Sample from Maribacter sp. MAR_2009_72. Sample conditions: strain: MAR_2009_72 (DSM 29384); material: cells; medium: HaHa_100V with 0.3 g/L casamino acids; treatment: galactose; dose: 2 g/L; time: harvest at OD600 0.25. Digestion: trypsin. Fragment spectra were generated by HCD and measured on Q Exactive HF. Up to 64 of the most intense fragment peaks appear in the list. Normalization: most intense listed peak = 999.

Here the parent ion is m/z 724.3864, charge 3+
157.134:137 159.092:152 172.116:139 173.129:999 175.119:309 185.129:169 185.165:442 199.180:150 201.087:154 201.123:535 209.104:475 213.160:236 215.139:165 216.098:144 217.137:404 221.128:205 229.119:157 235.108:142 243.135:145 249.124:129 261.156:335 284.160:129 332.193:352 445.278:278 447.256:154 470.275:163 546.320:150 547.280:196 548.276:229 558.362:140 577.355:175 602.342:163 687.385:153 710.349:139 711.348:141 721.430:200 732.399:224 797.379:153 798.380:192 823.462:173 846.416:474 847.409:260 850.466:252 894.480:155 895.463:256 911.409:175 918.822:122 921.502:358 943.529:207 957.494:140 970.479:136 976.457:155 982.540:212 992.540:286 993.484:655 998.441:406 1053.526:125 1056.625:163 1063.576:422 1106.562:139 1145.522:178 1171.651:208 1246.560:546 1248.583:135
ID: AHVELALEHDIDLLWIGAR 90%
Modified residues: none | Precursor error: -7.4 ppm | Intensity explained: 11% | Cleavages seen: 6 of 18 | Protein: chorismate mutase (SAMN05192540_0382, A0A1H4JHV5) | Residues: 93-111 | Precursor neutral mass: 2170.137 Da | Stretches of unproven order: A1-H2, V3-H9, D12-L14, W15-A18
Fragment ions:
159.09: immonium W
175.12: y1
209.10: b2
602.34: y5
943.53: y8
1056.63: y9
1171.65: y10